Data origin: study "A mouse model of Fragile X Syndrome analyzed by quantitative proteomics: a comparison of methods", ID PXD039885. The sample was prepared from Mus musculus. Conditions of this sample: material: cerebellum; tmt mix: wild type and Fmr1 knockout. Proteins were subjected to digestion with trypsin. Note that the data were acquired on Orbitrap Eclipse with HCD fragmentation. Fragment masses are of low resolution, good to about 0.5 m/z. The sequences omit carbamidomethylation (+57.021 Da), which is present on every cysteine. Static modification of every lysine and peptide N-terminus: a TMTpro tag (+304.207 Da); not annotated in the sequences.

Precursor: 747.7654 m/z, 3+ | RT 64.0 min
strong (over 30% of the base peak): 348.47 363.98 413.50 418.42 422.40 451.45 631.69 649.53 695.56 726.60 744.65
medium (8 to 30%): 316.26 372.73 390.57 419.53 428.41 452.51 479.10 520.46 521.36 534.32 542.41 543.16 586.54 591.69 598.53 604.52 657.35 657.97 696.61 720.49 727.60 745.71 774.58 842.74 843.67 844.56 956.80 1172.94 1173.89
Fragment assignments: {"y3++": 348.47, "b1": 418.42, "b1 isotope": 419.53, "y1": 451.45, "y1 isotope": 452.51, "b7++ or y5++": 479.10, "b8-H2O++": 520.46, "b3": 586.54, "y2": 598.53, "y3": 695.56, "y3 isotope": 696.61, "b5-H2O": 726.60, "b5-H2O isotope": 727.60, "b5": 744.65, "b5 isotope": 745.71, "y4": 842.74, "b6": 843.67, "b6 isotope": 844.56, "b7 or y5": 956.80, "b9": 1172.94, "b9 isotope": 1173.89}
Proposed peptide: LPAASVLTDINFPM[Oxidation]K
Confidence: 0.99
Precursor mass error: +0.4 ppm; Share of listed intensity explained: 55%; Cleavages seen: 9 of 14; From protein: Adhesion G protein-coupled receptor B3 (Adgrb3, Q80ZF8); Protein positions: 709-723; Organism: Mus musculus; Neutral mass: 2240.274 Da